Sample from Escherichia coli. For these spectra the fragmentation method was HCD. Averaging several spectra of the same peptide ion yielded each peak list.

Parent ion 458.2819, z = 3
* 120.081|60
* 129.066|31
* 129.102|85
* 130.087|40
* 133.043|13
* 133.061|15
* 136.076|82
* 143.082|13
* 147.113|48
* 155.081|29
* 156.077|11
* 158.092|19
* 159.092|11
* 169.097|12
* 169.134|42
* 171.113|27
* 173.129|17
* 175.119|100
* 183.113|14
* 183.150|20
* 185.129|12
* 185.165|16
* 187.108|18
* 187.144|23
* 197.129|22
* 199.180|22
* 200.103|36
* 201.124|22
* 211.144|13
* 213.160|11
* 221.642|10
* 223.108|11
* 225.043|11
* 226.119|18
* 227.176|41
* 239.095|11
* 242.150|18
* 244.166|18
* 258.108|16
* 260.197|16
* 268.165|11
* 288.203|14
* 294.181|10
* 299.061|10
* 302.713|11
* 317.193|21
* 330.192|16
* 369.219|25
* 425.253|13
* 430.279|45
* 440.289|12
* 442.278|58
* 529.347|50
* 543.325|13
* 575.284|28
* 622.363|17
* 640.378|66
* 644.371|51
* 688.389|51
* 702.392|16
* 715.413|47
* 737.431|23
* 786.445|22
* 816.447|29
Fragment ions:
y1	175.119
y6	640.378
y4	442.278
a2	169.134
y7(2+)	369.219
y7	737.431
b2	197.129
y1-NH3	158.092
y6-H2O	622.363
y5	543.325
y4-NH3	425.253
internal KPIT	440.289
internal PAV	268.165
y4(2+)	221.642
Sequences that fit:
* PVKPITPPTPAVR (prob. 99%)
Modifications: none; Monoisotopic mass: 1371.8238 Da; Intensity explained: 25%; Order not fixed by the main ion series: P1-V2, K3-T6, P10-V12